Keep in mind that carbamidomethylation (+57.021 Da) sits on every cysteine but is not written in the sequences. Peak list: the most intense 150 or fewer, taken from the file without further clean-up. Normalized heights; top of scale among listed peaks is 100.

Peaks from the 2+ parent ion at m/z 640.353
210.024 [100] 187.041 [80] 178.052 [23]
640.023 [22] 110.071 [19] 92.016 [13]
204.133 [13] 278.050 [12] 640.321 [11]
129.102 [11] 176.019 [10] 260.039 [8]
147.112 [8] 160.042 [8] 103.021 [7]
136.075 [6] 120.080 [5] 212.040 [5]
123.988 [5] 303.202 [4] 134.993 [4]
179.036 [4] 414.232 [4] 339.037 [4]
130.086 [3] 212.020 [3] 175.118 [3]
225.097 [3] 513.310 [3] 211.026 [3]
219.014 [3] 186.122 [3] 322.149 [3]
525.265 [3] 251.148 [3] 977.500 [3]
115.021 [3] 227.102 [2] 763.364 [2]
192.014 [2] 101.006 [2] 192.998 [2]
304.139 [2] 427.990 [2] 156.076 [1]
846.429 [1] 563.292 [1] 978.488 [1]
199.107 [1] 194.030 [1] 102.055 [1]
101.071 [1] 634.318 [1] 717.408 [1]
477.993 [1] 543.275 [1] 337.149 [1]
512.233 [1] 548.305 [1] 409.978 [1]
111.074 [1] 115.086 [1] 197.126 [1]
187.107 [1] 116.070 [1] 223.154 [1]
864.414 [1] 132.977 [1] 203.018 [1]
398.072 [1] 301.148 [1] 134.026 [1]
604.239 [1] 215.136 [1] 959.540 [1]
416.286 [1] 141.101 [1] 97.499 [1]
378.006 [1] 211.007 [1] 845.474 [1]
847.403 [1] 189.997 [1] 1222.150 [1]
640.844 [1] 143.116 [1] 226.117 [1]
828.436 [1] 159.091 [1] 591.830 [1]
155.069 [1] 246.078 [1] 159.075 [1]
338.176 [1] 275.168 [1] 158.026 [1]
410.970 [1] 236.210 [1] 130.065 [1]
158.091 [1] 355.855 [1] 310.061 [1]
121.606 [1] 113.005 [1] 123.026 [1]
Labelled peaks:
y1 +K	147.112
y2 +G	204.133
y3 +V	303.202
y4 +L	416.286
y7 +AET	717.408
y8 +Q	845.474
y10(2+) +HL	548.305
y11(2+) +S	591.830
b3 +PSH	322.149
b5 +LQ	563.292
b7 +AE	763.364
b8 +T	864.414
b9 +L	977.500
y1-H2O	129.102
y1-NH3	130.086
y2-H2O	186.122
y2-NH3	187.107
y8-NH3	828.436
y8-H2O(2+)	414.232
b3-H2O	304.139
immonium Q	101.071
immonium E	102.055
immonium H	110.071
immonium H isotope	111.074
Leading candidate: PSHLQAETLVGK
Match probability: 0.90
Next best: n/a
PTMs: none
Formula: C56H94N16O18
Matched intensity: 18%
Bonds covered: 10 of 11
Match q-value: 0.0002
From protein: Desmocollin-1 (DSC1, Q08554)
Position in protein: 38-49
Protein's organism: Homo sapiens
Neutral mass: 1278.691 Da
Termini: one end was not made by the enzyme

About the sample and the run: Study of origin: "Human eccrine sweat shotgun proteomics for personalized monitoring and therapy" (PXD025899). Derived from Homo sapiens. The protease here was trypsin. These spectra were measured on Q Exactive Plus. Multiply charged fragments may be listed at their singly charged m/z, since the data were charge-deconvoluted.